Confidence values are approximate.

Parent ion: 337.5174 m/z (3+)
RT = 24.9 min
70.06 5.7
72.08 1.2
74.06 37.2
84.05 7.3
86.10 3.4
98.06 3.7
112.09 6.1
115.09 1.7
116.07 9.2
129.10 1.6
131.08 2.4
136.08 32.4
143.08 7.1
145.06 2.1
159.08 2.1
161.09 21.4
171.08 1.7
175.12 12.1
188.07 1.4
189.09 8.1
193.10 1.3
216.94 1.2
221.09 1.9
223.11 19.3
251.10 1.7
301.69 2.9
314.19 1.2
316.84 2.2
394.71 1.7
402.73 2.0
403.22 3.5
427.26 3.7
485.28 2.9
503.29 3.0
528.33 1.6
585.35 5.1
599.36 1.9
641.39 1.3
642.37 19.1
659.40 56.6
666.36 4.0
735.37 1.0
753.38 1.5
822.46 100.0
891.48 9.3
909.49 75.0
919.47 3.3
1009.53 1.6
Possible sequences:
- TSYGGTLRR [secure]
PTMs: none; Chemical formula: C42H71N15O14; Backbone bonds with an ion: 5 of 8; Protein: PABIR family member 2 (PABIR2, Q7Z309); Residues: 14-22; Precursor neutral mass: 1009.530 Da; Order taken from the database: G5-R8
Assigned peaks: 175.12 is y1 +R, 301.69 is y5++, 659.40 is y6 +G, 822.46 is y7 +Y, 909.49 is y8 +S, 189.09 is b2 +TS, 314.19 is y2-NH3, 528.33 is y4-NH3, 585.35 is y5-NH3, 641.39 is y6-H2O, 642.37 is y6-NH3, 402.73 is y7-H2O++, 403.22 is y7-NH3++, 891.48 is y8-H2O, 171.08 is b2-H2O, 74.06 is a1, 161.09 is a2, 131.08 is int GT-CO, 159.08 is int GT, 193.10 is int YG-CO, 221.09 is int YG, 223.11 is int SY-CO, 251.10 is int SY, 86.10 is imm(L/I), 112.09 is imm(R-NH3), 136.08 is imm(Y)

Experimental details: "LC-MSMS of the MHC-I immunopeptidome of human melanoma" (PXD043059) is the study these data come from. Organism of origin: Homo sapiens. The sample: extract: MHC class I immunoprecipitated peptides. Protease treatment was omitted before the peptides were measured. Measurements were performed with orbitrap as the instrument.